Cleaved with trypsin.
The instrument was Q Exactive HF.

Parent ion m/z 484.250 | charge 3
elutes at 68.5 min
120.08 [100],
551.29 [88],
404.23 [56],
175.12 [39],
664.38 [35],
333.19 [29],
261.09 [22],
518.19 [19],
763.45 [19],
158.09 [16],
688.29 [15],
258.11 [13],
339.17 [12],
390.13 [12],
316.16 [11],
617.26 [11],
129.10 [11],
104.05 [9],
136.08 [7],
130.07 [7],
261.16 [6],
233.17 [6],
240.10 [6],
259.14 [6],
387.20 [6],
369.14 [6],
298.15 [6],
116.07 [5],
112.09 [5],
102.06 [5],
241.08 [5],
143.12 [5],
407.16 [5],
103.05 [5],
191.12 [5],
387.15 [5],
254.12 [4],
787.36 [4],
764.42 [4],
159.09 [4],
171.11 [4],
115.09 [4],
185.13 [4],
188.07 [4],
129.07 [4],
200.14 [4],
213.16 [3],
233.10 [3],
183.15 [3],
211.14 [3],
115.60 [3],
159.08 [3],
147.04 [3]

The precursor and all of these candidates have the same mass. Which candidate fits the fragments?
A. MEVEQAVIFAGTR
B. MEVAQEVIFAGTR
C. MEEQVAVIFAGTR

C, sequence MEEQVAVIFAGTR. Match counts for b and y ions: 10 for A, 9 for B and 12 for C.

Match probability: 0.99
Peak labels: 102.06: imm(E), 104.05: imm(M), 112.09: imm(R-NH3), 120.08: imm(F), 129.07: internal-AG, 143.12: internal-VA-CO, 158.09: y1-NH3, 159.08: internal-GT, 171.11: internal-VA, 175.12: y1, 213.16: internal-VI, 233.10: a2, 233.17: internal-IF-CO, 240.10: internal-EQ-H2O, 258.11: internal-EQ, 259.14: y2-NH3, 261.09: b2, 261.16: internal-IF, 316.16: y3-NH3, 333.19: y3, 369.14: internal-EEQ-H2O, 387.15: internal-EEQ, 387.20: y4-NH3, 390.13: b3, 404.23: y4, 518.19: b4, 551.29: y5, 617.26: b5, 664.38: y6, 688.29: b6, 763.45: y7, 787.36: b7